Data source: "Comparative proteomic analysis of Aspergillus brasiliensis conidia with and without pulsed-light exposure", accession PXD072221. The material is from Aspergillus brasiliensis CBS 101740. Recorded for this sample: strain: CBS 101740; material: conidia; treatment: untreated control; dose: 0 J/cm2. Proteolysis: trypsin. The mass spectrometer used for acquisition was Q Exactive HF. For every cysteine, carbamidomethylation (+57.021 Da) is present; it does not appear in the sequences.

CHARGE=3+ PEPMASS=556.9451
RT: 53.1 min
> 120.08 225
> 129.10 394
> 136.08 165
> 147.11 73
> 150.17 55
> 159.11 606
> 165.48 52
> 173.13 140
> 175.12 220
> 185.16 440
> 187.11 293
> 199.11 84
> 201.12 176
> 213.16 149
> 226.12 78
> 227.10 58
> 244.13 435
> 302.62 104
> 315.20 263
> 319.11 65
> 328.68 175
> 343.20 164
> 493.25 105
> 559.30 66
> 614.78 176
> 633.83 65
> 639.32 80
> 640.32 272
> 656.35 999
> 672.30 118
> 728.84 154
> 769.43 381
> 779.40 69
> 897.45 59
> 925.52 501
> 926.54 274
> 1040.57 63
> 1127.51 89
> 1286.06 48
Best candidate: IVLDTDDKEFGGFGR
Probability correct: 99%
Modifications: none | Chemical formula: C74H113N19O25 | Precursor mass error: -1.2 ppm | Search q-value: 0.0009 | Protein: 1,4-alpha-glucan-branching enzyme (ASPBRDRAFT_165825, A0A1L9UZT2) | Stretches of unproven order: I1-V2, K8-E9, G11-G14
Assigned peaks:
> 120.08 225 <immonium F>
> 129.10 394 <unknown>
> 136.08 165 <unknown>
> 147.11 73 <unknown>
> 150.17 55 <unknown>
> 159.11 606 <unknown>
> 165.48 52 <unknown>
> 173.13 140 <unknown>
> 175.12 220 <y1>
> 185.16 440 <a2>
> 187.11 293 <unknown>
> 199.11 84 <unknown>
> 201.12 176 <unknown>
> 213.16 149 <b2>
> 226.12 78 <unknown>
> 227.10 58 <unknown>
> 244.13 435 <unknown>
> 302.62 104 <unknown>
> 315.20 263 <unknown>
> 319.11 65 <unknown>
> 328.68 175 <unknown>
> 343.20 164 <unknown>
> 493.25 105 <y5>
> 559.30 66 <unknown>
> 614.78 176 <y11++>
> 633.83 65 <unknown>
> 639.32 80 <b6-H2O>
> 640.32 272 <y6>
> 656.35 999 <unknown>
> 672.30 118 <y12++>
> 728.84 154 <y13++>
> 769.43 381 <unknown>
> 779.40 69 <unknown>
> 897.45 59 <y8>
> 925.52 501 <unknown>
> 926.54 274 <unknown>
> 1040.57 63 <unknown>
> 1127.51 89 <y10>
> 1286.06 48 <unknown>
Probable second peptide in the scan: SVGVLPPTWR, 2+, precursor 556.32. Ions: 187.11: b2 | 244.13: b3 | 343.20: b4 | 559.30: y4 | 656.35: y5 | 925.52: y8